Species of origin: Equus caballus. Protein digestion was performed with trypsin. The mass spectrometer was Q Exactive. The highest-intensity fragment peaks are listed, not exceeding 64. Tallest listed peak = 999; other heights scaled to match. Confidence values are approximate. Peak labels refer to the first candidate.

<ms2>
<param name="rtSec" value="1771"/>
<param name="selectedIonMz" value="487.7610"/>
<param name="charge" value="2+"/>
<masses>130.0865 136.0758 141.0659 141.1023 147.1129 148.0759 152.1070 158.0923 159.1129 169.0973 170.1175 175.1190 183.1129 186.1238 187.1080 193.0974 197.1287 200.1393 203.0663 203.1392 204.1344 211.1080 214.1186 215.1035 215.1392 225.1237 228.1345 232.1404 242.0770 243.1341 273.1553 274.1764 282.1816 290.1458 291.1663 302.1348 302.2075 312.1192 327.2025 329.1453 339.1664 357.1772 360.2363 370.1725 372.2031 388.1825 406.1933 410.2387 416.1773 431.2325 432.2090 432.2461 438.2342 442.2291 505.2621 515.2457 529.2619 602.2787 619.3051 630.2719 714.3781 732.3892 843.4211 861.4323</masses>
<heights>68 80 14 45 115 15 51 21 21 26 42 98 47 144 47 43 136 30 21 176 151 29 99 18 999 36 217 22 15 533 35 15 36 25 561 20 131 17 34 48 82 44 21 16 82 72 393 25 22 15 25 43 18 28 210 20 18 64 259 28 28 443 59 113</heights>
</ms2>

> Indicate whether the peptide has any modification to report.
No, there is none to report.

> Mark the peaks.
147.1129 y1
204.1344 y2
291.1663 y3
406.1933 y4
505.2621 y5
619.3051 y6
732.3892 y7
861.4323 y8
243.1341 b2
130.0865 y1-NH3
186.1238 y2-H2O
187.1080 y2-NH3
273.1553 y3-H2O
388.1825 y4-H2O
602.2787 y6-NH3
714.3781 y7-H2O
843.4211 y8-H2O
225.1237 b2-H2O
215.1392 a2
200.1393 internal LN-CO
203.0663 internal DS
214.1186 internal NV
215.1035 internal VD
228.1345 internal LN
302.1348 internal VDS
327.2025 internal LNV
329.1453 internal NVD
339.1664 internal ELN-H2O
357.1772 internal ELN
416.1773 internal NVDS
442.2291 internal LNVD

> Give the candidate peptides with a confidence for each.
LELNVDSGK, firm, 99%

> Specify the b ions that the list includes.
b2.

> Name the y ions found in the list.
y1, y2, y3, y4, y5, y6, y7 and y8.

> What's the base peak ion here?
m/z 215.1392 represents a2, namely the first 2 residues (LE), charge 1+, minus CO.

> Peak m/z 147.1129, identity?
The identity of the m/z 147.1129 peak is y1: the last residue (K), charge 1+.